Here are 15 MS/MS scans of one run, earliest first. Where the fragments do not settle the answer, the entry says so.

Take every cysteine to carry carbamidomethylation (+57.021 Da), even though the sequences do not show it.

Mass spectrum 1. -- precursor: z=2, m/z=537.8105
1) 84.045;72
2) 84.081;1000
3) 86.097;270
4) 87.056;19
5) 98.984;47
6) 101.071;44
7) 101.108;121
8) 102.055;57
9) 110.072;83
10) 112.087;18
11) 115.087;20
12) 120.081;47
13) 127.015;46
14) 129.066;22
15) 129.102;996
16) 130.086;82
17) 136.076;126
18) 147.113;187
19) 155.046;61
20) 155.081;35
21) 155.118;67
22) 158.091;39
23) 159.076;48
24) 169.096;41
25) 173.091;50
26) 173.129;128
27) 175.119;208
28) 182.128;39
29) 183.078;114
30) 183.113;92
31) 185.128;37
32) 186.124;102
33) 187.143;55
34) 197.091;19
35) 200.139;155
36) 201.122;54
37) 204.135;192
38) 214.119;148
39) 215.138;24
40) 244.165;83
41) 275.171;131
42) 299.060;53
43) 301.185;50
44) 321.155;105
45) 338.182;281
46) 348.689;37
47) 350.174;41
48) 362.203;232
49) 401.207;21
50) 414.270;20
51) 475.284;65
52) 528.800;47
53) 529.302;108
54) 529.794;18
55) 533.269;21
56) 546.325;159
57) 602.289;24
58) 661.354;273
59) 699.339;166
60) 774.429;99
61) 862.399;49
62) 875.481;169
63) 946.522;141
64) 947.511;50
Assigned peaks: 147.113: y1 +K; 475.284: y4 +SQI; 661.354: y6 +AD; 185.128: b2 +IA; 414.270: b4 +KT; 129.102: y1-H2O; 130.086: y1-NH3; 528.800: p-H2O^2; 529.302: p-NH3^2; 84.045: imm. Q-NH3; 84.081: imm. K-NH3; 86.097: imm. L/I; 101.071: imm. Q; 101.108: imm. K
ID: IAKTADSQIK (50%)
Measured neutral mass: 1073.606 Da
Likely interfering peptide: KATLNAISAGK (2+), giving 200.139: b2; 204.135: y2; 275.171: y3; 301.185: b3; 362.203: y4; 546.325: y6

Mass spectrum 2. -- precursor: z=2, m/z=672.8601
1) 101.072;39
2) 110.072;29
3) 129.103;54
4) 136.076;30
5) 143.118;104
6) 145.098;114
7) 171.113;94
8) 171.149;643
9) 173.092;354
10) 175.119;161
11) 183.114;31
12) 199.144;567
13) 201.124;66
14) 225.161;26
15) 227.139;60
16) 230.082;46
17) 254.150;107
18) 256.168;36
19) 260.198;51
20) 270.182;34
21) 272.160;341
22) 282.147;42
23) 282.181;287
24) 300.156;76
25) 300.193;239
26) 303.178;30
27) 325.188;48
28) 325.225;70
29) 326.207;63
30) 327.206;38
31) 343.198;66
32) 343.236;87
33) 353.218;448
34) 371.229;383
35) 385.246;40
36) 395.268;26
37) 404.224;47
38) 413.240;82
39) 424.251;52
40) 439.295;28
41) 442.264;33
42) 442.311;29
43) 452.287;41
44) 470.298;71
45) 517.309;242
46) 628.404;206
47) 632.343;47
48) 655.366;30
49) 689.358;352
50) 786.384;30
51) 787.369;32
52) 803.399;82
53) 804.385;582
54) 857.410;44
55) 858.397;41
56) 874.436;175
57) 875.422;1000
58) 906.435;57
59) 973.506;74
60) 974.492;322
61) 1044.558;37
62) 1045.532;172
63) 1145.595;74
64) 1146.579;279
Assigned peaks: nothing assigned
ID: no reliable match
Measured neutral mass: 1343.706 Da

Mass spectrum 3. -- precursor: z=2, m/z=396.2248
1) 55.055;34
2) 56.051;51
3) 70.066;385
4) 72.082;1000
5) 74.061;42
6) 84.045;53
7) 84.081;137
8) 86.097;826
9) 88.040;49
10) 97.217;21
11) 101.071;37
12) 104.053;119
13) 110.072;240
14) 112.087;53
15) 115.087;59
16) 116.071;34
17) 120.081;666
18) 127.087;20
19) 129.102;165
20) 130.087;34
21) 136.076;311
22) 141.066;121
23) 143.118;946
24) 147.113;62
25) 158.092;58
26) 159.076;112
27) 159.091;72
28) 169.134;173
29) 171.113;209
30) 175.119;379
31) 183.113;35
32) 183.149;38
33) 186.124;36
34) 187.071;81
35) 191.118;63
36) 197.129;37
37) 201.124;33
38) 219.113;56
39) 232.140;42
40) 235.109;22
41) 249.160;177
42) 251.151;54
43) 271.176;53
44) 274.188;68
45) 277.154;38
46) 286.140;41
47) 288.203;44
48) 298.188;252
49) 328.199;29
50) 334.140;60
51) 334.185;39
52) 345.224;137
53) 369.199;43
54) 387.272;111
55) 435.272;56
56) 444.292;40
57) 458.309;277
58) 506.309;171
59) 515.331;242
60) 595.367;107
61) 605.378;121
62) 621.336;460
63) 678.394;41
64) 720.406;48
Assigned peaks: 175.119: y1 +R; 288.203: y2 +L; 435.272: y3 +F; 506.309: y4 +A; 621.336: y5 +D; 720.406: y6 +V; 171.113: b2 +AV; 286.140: b3 +D; 158.092: y1-NH3; 271.176: y2-NH3; 143.118: a2; 191.118: internal AF-CO; 219.113: internal AF; 72.082: imm. V; 86.097: imm. L/I; 88.040: imm. D; 112.087: imm. R-NH3; 120.081: imm. F
ID: AVDAFLR (95%)
PTMs: none
Precursor error: +1.7 ppm
Bonds covered: 6 of 6
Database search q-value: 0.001
Measured neutral mass: 790.435 Da
Likely interfering peptide: ADFAIVR (2+), giving 187.071: b2; 274.188: y2; 334.140: b3; 387.272: y3; 458.309: y4; 605.378: y5

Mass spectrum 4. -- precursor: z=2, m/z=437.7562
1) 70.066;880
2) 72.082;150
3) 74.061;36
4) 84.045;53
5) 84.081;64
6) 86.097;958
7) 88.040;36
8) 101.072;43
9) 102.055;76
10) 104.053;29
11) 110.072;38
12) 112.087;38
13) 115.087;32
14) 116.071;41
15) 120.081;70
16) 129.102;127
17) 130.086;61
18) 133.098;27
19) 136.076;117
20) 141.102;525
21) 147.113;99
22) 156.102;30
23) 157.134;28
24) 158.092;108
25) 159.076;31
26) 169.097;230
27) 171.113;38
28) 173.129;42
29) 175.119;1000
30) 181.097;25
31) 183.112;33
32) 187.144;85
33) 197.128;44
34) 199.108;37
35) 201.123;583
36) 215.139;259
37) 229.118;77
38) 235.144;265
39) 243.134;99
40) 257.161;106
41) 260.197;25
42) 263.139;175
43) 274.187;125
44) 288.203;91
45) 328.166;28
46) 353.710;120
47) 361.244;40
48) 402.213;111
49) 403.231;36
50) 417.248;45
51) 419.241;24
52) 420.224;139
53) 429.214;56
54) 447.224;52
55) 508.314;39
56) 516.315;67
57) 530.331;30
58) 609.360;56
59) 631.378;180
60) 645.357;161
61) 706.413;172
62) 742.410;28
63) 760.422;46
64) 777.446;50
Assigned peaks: 147.113: y1 +K; 260.197: y2 +L; 361.244: y3 +T; 508.314: y4 +F; 609.360: y5 +T; 706.413: y6 +P; 353.710: y6^2; 777.446: y7 +A; 169.097: b2 +PA; 129.102: y1-H2O; 130.086: y1-NH3; 760.422: y7-NH3; 141.102: a2; 447.224: internal PTFT; 70.066: imm. P; 74.061: imm. T; 84.081: imm. K-NH3; 86.097: imm. L/I; 120.081: imm. F
ID: PAPTFTLK (90%)
PTMs: none
Precursor error: +2.1 ppm
Bonds covered: 7 of 7
Measured neutral mass: 873.498 Da

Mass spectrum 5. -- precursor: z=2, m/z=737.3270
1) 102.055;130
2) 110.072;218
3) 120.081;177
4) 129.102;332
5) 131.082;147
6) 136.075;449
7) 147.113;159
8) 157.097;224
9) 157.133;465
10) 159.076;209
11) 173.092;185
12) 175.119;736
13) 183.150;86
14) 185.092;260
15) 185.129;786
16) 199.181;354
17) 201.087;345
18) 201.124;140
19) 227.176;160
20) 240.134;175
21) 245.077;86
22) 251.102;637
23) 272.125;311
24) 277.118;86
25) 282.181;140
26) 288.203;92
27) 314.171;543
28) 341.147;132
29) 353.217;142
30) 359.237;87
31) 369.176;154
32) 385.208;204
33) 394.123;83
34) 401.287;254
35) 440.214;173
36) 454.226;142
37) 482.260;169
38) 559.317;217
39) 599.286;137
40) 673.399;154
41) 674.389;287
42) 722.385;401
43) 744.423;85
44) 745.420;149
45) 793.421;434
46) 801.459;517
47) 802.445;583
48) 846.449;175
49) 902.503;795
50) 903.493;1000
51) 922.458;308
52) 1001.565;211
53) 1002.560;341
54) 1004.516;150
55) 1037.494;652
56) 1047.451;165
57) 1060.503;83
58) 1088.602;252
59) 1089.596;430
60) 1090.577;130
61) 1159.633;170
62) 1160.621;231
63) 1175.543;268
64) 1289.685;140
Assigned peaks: 175.119: y1 +R; 1037.494: y9; 251.102: b2 +YS; 102.055: imm. E; 120.081: imm. F; 136.075: imm. Y
ID: YSADLFDAETADR (35%)
Measured neutral mass: 1472.639 Da
Likely interfering peptide: IAEASVTGAGTNLIR (2+), giving 185.129: b2; 288.203: y2; 314.171: b3; 385.208: b4; 401.287: y3; 673.399: y6; 801.459: y8; 902.503: y9; 1088.602: y11

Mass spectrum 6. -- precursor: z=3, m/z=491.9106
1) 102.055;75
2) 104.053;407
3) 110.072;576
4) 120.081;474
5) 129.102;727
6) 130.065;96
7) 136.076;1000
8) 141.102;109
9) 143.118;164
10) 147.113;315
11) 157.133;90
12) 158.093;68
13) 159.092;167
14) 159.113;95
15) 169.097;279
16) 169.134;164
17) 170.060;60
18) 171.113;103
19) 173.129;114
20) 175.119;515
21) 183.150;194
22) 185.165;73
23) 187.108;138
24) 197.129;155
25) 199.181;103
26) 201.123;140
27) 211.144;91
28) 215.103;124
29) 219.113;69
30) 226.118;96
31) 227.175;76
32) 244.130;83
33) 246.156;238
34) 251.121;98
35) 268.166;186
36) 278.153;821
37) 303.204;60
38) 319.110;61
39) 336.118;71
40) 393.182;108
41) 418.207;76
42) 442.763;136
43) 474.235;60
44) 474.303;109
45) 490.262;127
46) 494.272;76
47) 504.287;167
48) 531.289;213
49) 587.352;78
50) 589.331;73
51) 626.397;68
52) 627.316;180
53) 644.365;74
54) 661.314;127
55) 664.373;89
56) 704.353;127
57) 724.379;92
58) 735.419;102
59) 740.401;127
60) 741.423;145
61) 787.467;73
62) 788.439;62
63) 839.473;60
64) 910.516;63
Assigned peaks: nothing assigned
ID: no confident match
Measured neutral mass: 1472.710 Da

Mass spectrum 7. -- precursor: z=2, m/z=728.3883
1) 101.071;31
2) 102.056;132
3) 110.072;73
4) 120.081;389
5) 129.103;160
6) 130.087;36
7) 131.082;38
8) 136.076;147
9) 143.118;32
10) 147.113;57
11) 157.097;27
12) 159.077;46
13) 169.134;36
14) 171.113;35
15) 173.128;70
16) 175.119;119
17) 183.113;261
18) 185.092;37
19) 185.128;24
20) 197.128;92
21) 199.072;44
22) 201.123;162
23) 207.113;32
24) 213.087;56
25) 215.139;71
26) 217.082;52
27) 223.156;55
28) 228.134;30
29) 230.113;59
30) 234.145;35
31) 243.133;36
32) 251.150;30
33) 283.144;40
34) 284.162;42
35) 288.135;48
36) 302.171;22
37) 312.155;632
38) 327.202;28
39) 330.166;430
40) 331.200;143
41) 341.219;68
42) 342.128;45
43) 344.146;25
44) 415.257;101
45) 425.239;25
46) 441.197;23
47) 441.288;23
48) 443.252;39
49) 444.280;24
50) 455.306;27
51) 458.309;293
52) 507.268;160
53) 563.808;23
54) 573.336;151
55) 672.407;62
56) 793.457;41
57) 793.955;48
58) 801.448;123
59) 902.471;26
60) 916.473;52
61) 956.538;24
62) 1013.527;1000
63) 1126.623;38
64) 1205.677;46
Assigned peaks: nothing assigned
ID: unassigned
Measured neutral mass: 1454.762 Da

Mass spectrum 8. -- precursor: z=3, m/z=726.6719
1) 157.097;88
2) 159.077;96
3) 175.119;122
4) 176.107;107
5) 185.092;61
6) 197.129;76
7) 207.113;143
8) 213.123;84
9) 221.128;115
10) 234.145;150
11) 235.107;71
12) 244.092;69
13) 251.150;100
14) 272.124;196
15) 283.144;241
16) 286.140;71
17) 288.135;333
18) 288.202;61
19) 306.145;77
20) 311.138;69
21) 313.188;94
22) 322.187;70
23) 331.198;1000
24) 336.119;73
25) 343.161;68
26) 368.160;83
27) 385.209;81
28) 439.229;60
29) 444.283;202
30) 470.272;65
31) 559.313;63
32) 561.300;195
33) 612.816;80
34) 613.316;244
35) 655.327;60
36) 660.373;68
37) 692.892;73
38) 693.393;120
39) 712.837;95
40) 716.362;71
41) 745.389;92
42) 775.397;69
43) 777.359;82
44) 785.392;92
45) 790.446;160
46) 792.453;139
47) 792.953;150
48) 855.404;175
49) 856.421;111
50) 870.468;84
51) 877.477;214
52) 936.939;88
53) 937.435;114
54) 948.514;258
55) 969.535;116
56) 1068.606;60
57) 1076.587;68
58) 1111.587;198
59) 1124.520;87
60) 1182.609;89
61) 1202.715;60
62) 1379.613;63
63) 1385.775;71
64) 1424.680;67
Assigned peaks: nothing assigned
ID: unknown
Measured neutral mass: 2176.994 Da

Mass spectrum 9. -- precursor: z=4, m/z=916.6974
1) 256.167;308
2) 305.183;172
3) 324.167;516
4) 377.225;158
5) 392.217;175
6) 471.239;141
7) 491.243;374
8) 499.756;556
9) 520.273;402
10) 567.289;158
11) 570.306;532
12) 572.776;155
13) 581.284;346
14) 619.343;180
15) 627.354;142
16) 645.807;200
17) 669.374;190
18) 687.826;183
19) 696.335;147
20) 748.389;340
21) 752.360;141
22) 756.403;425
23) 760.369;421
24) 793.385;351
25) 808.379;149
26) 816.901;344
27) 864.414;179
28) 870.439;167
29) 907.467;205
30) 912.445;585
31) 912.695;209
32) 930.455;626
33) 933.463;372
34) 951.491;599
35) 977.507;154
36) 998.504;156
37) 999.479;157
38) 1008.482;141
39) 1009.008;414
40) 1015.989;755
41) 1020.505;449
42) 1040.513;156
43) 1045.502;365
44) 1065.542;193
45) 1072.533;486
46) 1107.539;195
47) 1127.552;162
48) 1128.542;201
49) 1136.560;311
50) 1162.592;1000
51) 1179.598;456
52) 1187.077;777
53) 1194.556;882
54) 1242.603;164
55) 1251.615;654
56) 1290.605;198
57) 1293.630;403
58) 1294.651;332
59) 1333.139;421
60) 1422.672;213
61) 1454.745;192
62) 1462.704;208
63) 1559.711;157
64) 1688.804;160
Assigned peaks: nothing assigned
ID: no reliable match
Measured neutral mass: 3662.760 Da

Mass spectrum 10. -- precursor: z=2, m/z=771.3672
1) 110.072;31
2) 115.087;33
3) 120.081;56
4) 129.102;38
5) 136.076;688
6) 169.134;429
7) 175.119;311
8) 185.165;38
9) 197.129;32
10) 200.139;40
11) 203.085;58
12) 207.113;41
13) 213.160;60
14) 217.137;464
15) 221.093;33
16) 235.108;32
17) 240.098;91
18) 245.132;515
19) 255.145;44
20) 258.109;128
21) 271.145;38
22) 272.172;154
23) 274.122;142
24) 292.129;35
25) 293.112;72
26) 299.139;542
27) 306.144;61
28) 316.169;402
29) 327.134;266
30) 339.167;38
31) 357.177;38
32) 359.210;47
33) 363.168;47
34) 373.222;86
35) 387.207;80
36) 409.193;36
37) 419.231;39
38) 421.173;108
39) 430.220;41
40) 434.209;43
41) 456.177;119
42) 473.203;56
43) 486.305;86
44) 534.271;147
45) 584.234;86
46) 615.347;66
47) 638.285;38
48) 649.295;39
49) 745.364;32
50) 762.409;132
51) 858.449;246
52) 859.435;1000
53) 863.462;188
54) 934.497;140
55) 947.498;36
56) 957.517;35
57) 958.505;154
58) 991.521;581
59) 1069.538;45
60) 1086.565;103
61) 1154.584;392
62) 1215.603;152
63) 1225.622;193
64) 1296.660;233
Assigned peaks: nothing assigned
ID: none found
Measured neutral mass: 1540.720 Da
Seems to contain ions of: LMAAYGATFELTPR (2+), giving 175.119: y1; 245.132: b2; 272.172: y2; 316.169: b3; 373.222: y3; 387.207: b4; 486.305: y4; 615.347: y5; 863.462: y7; 934.497: y8; 991.521: y9; 1154.584: y10; 1225.622: y11; 1296.660: y12

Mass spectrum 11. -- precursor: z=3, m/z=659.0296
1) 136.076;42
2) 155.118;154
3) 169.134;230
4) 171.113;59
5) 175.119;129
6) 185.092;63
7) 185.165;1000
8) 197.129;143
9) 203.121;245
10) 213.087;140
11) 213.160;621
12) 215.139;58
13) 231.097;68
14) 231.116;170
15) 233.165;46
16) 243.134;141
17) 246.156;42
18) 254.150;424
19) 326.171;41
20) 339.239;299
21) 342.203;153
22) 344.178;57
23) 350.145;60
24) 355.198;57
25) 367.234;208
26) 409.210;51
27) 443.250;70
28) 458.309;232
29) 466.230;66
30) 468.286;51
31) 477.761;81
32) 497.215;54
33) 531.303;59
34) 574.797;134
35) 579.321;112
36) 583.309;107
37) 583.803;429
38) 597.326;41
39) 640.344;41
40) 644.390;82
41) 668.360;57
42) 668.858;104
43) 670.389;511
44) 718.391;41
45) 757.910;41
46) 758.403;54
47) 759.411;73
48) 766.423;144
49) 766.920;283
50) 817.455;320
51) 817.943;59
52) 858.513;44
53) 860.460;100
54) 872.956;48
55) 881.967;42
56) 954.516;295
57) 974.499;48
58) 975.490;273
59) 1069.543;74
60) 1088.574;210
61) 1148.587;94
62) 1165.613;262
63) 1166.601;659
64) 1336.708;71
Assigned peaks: nothing assigned
ID: no reliable match
Measured neutral mass: 1974.067 Da

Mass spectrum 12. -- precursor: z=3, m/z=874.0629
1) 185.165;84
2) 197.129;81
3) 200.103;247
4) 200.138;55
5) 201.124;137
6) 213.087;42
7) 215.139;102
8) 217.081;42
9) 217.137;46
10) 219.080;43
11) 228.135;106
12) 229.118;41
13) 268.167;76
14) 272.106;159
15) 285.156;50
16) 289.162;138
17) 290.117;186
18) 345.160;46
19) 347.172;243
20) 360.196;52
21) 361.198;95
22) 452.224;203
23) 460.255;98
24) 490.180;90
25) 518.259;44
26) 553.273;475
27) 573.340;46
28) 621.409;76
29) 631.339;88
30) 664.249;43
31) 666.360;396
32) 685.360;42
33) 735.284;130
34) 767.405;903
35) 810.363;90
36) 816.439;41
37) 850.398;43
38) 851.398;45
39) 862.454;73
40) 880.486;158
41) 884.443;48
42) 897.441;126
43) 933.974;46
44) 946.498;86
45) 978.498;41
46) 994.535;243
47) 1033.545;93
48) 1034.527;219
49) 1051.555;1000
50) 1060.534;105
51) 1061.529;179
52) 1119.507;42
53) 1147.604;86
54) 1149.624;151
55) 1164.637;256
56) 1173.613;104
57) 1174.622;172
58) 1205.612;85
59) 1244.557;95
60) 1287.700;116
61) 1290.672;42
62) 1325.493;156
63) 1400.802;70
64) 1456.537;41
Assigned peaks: nothing assigned
ID: unassigned
Measured neutral mass: 2619.167 Da
Seems to contain ions of: AQFLLIDSQVLDAQGK (2+), giving 200.103: b2; 347.172: b3; 460.255: b4; 518.259: y5; 573.340: b5; 631.339: y6; 1060.534: y10; 1173.613: y11

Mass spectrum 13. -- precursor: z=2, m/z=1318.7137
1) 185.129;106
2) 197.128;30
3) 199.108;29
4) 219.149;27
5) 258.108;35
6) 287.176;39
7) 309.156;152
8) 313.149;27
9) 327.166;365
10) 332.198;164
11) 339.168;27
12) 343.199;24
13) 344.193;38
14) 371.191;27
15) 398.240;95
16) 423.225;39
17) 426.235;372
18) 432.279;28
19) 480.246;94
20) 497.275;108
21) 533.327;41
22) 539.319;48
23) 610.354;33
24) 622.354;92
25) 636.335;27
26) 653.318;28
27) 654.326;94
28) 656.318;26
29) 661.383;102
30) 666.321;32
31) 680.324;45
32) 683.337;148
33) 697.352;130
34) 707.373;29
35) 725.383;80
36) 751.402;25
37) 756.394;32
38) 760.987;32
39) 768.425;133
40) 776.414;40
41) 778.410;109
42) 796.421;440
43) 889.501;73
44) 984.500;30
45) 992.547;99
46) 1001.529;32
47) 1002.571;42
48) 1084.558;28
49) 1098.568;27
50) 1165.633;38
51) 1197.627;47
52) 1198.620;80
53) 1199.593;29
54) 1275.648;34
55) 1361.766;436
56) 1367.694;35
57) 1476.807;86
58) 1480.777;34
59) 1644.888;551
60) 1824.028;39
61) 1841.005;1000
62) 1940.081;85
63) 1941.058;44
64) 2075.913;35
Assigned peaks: nothing assigned
ID: no peptide assigned
Measured neutral mass: 2635.413 Da

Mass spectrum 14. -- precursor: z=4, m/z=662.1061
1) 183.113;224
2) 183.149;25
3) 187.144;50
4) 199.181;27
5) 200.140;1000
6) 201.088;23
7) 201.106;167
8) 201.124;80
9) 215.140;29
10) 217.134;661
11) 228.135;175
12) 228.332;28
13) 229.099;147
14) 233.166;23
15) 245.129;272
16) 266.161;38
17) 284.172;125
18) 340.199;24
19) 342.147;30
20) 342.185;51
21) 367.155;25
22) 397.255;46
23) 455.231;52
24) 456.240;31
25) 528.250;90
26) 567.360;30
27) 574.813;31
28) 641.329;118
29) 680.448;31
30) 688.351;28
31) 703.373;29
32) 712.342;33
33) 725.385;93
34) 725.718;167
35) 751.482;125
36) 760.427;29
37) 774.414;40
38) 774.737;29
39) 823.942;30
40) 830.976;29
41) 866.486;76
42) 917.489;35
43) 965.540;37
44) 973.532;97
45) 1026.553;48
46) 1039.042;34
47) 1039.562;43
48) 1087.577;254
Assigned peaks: nothing assigned
ID: none found
Measured neutral mass: 2644.395 Da

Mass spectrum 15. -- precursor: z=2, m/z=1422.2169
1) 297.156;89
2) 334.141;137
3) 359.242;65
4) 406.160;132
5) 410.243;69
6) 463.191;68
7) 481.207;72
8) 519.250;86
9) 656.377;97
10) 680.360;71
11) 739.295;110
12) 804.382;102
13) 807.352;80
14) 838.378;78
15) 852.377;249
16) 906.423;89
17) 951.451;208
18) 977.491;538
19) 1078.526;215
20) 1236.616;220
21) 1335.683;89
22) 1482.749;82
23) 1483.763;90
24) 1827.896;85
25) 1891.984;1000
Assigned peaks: nothing assigned
ID: no peptide assigned
Measured neutral mass: 2842.419 Da

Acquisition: Organism: Myxococcus xanthus DK 1622. Sample conditions: strain: DK1622 derivative. The proteins were cleaved with trypsin. Mass spectrometer: Q Exactive.